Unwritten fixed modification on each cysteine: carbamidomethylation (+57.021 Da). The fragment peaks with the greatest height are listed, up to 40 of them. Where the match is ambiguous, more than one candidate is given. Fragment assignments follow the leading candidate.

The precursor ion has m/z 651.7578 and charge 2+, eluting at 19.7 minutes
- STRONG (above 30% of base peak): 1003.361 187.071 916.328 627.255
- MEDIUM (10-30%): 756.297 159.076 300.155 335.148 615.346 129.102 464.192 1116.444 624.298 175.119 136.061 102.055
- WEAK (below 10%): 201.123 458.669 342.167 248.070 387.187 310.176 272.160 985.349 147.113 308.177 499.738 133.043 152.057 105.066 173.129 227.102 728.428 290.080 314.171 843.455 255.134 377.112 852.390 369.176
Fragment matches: {"1003.36": "y7", "187.07": "b2", "916.33": "y6", "627.26": "y4", "756.30": "y5", "159.08": "a2", "300.16": "b3", "335.15": "y2", "464.19": "y3", "1116.44": "y8", "175.12": "y1", "102.06": "Imm-E", "201.12": "internal-LS", "458.67": "y6++", "248.07": "internal-SC", "387.19": "b4", "272.16": "a3", "985.35": "y7-H2O", "133.04": "Imm-C(cam)", "173.13": "internal-LS-CO", "290.08": "internal-CE", "377.11": "internal-SCE", "369.18": "b4-H2O"}
Assignment: DALSCEYECR (prob. 99%)
PTMs: only the fixed ones
Theoretical neutral mass: 1301.5016 Da
Error: -0.5 ppm
Matched intensity: 78%
Cleavages seen: 8 of 9
Protein: Protein FAM98B (FAM98B, Q52LJ0)
Organism: Homo sapiens
Measured neutral mass: 1301.501 Da
Order not fixed by the main ion series: D1-A2

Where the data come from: Origin (species): Homo sapiens. Sample details: run type: fraction series; strain: Hep3B; material: cells; health: hepatocellular carcinoma; method: Q Exactive, data-dependent LC-MS/MS; fraction: fraction 14. The fragmentation method was HCD.